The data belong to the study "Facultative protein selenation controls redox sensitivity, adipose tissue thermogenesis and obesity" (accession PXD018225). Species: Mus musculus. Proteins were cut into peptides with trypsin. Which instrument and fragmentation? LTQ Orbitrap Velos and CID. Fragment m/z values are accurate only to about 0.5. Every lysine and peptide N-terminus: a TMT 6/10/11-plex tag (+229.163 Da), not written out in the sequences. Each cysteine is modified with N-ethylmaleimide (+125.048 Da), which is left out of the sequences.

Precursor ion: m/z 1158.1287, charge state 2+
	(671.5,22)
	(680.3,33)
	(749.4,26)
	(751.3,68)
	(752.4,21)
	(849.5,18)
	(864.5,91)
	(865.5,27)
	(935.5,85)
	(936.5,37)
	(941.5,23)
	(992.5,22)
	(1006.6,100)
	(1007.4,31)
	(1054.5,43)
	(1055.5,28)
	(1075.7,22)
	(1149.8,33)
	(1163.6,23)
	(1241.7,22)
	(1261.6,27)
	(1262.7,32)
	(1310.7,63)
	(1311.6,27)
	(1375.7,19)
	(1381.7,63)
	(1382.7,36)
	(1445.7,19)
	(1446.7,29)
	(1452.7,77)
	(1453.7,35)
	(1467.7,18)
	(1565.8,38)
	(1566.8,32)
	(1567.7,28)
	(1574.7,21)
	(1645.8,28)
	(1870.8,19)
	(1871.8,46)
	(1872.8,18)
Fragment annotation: {"671.5": "b4", "749.4": "y7", "941.5": "b7", "1054.5": "b8", "1055.5": "b8 isotope", "1075.7": "y10", "1261.6": "y11", "1445.7": "y13", "1467.7": "b11", "1870.8": "y17"}
Sequence: TNPEAQALWQVVGSSVIMR
How sure: fairly high
Molecular formula: C99[13C]4H168N27[15N]O30S; Calculated monoisotopic mass: 2314.2306 Da; Error: +5.3 ppm; Species: Mus musculus